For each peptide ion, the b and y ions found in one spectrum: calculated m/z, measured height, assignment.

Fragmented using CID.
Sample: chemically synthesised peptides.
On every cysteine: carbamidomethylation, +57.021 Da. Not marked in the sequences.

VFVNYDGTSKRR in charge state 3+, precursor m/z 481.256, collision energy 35
247.14	16	b2
346.21	2	b3
352.71	8	y6^2
410.23	3	y7^2
460.26	2	b4
548.78	26	y9^2
598.31	100	y10^2
671.85	18	y11^2

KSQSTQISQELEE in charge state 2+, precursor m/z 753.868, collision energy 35
216.13	1	b2
277.10	8	y2
344.19	3	b3
390.19	8	y3
430.73	2	b8^2
431.22	4	b4
519.23	10	y4
532.27	14	b5
559.28	14	b10^2
615.82	28	b11^2
647.29	13	y5
660.33	24	b6
680.34	69	b12^2
734.32	58	y6
773.42	100	b7
847.40	18	y7
860.45	24	b8
975.46	13	y8
988.51	34	b9
1076.51	5	y9
1117.55	37	b10
1163.54	6	y10
1230.63	73	b11
1291.60	2	y11
1359.68	4	b12

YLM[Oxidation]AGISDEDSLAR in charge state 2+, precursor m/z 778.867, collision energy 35
246.16	1	y2
277.15	1	b2
359.24	1	y3
424.19	8	b3
446.27	6	y4
495.23	6	b4
552.25	9	b5
561.30	6	y5
640.79	31	y12^2
665.33	32	b6
690.34	7	y6
697.34	4	y13^2
752.36	6	b7
805.37	17	y7
867.39	2	b8
892.40	100	y8
996.43	2	b9
1005.48	18	y9
1062.51	39	y10
1111.46	4	b10
1133.54	34	y11
1280.58	8	y12
1311.58	2	b12
1382.61	2	b13

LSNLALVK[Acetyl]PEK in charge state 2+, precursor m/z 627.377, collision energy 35
201.12	1	b2
315.17	16	b3
373.21	100	y3
428.25	21	b4
470.30	1	y8^2
499.29	33	b5
527.32	8	y9^2
543.31	93	y4
570.83	4	y10^2
612.37	31	b6
642.38	63	y5
711.44	35	b7
755.47	70	y6
826.50	78	y7
881.55	69	b8
939.59	10	y8
1053.63	9	y9
1107.64	14	b10
1140.66	3	y10

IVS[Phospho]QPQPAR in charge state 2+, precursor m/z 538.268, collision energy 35
175.12	7	y1
213.16	21	b2
284.66	6	y5^2
343.21	49	y3
348.69	4	y6^2
380.16	7	b3
432.19	3	y7^2
471.27	6	y4
481.73	8	y8^2
508.22	19	b4
568.32	100	y5
605.27	1	b5
696.38	8	y6
733.33	15	b6
863.38	44	y7
901.42	7	b8
962.45	1	y8

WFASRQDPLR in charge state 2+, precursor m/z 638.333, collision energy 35
385.26	72	y3
628.34	4	y5
891.41	100	b7
1101.55	3	b9

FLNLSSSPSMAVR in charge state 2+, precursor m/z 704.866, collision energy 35
261.16	8	b2
274.19	4	y2
330.68	2	y6^2
345.22	5	y3
375.20	35	b3
417.71	1	y8^2
461.23	4	y9^2
476.26	2	y4
488.29	23	b4
517.77	2	y10^2
563.30	3	y5
574.79	11	y11^2
575.32	28	b5
631.33	3	y12^2
660.35	66	y6
662.35	11	b6
747.38	50	y7
749.38	12	b7
834.41	67	y8
921.45	100	y9
933.47	1	b9
1034.53	18	y10
1064.51	3	b10
1135.55	5	b11
1148.57	16	y11
1234.61	8	b12
1261.66	2	y12

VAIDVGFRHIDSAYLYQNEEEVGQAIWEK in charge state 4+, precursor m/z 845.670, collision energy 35
276.16	5	y2
284.20	1	b3
288.16	1	y4^2
370.21	1	b10^3
387.71	1	y6^2
399.22	1	b4
408.56	7	b11^3
461.25	2	b13^3
462.23	46	y3
465.76	8	y8^2
498.29	3	b5
515.60	3	b14^3
530.28	3	y9^2
553.29	2	b15^3
554.82	2	b10^2
555.31	2	b6
575.32	21	y4
594.80	3	y10^2
607.65	5	b16^3
612.33	5	b11^2
646.36	20	y5
650.34	7	b17^3
655.85	11	b12^2
659.32	1	y11^2
688.35	11	b18^3
691.36	11	b13^2
716.34	8	y12^2
731.36	34	b19^3
772.90	17	b14^2
774.41	42	y6
780.37	9	y13^2
817.39	32	b21^3
829.44	68	b15^2
831.44	84	y7
858.48	1	b8
869.42	7	b23^3
893.43	3	y22^3
910.97	46	b16^2
912.11	42	b24^3
918.44	6	y15^2
930.50	57	y8
935.79	100	b25^3
942.46	4	y23^3
961.46	3	y24^3
973.48	65	b26^3
975.00	47	b17^2
994.49	3	y25^3
995.54	7	b9
999.98	6	y16^2
1032.02	15	b18^2
1032.83	19	y26^3
1059.55	17	y9
1070.52	5	y27^3
1079.01	28	y18^2
1096.54	23	b19^2
1108.63	5	b10
1136.52	5	y19^2
1161.06	10	b20^2
1188.59	11	y10
1193.07	3	y20^2
1223.65	2	b11
1225.58	43	b21^2
1261.60	1	y21^2
1275.12	2	b22^2
1303.63	4	b23^2
1317.63	2	y11
1367.66	4	b24^2
1403.18	28	b25^2
1431.68	2	y12
1459.72	9	b26^2
1491.23	2	y25^2
1605.28	1	y27^2

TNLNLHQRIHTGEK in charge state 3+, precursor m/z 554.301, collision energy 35
216.10	12	b2
217.62	3	y4^2
329.18	3	b3
333.18	1	y3
420.74	3	y7^2
434.22	4	y4
443.22	2	b4
484.77	13	y8^2
489.27	7	b8^2
545.81	14	b9^2
571.28	3	y5
609.84	16	y10^2
614.34	3	b10^2
666.86	56	y11^2
684.37	2	y6
693.37	7	b6
723.40	100	y12^2
757.89	22	b13^2
780.42	13	y13^2

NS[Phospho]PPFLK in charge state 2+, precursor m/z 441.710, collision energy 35
147.11	13	y1
260.20	11	y2
282.05	54	b2
301.19	7	y5^2
379.10	5	b3
384.69	62	y6^2
407.27	8	y3
504.32	13	y4
601.37	100	y5
623.22	6	b5
736.31	6	b6
768.37	6	y6